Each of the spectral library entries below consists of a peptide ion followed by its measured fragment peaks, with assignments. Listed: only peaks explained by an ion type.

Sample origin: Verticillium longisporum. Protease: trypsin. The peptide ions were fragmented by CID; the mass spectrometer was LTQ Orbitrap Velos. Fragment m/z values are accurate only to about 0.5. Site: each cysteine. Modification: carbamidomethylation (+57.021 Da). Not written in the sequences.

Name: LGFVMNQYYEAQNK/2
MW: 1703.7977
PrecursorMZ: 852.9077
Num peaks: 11
460.3 538 y4+
589.4 549 y5+
752.4 447 y6+
768.1 454 y12++
790.6 319 b7+
915.4 999 y7+
1043.5 361 y8+
1116.5 276 b9+
1157.6 585 y9+
1245.5 580 b10+
1288.6 662 y10+
Conf.: very high

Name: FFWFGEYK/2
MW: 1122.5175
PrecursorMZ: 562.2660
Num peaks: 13
267.2 183 a2+
295.0 186 b2+
310.3 38 y2+
415.5 27 y6++
481.3 58 b3+
496.3 96 y4+
553.4 30 p-H2O++
628.4 52 b4+
643.4 176 y5+
814.3 23 b6+
829.4 999 y6+
830.4 65 y6+ M+1
976.3 34 y7+
Conf.: very high